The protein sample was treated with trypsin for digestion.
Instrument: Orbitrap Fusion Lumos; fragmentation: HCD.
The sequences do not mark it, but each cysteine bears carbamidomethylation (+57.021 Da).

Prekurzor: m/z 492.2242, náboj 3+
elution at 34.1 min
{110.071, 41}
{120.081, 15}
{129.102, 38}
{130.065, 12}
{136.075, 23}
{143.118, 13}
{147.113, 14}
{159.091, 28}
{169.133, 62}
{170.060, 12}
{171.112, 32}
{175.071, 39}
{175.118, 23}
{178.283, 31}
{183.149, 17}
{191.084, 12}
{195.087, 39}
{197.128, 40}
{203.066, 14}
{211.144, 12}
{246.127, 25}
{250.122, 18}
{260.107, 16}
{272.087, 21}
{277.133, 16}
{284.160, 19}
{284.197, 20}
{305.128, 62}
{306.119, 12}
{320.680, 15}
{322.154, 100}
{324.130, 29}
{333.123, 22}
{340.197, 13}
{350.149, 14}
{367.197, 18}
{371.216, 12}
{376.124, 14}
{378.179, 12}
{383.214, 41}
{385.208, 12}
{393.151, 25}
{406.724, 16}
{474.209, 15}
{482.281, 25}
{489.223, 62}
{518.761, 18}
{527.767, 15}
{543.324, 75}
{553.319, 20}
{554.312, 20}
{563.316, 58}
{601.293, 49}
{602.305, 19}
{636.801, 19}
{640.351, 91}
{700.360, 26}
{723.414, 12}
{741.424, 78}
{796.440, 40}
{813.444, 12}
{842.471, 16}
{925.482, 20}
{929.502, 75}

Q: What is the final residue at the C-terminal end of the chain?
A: Arginine, written R.

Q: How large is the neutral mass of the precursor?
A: The m/z less the proton mass (1.00728), all multiplied by 3, is 1473.651 Da.

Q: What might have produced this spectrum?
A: DSSMEEGVSAVAHR
Assignment confidence: 0.99

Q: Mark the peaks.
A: 110.07 imm. H; 175.07 a2; 175.12 y1; 203.07 b2; 272.09 b3-H2O; 320.68 y6^2+; 383.21 y3; 482.28 y4; 518.76 y10-H2O^2+; 527.77 y10^2+; 553.32 y5; 636.80 y12^2+; 640.35 y6; 796.44 y8; 925.48 y9

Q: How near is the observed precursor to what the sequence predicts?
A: That is an error of -0.7 ppm, since the calculated m/z is 492.2245.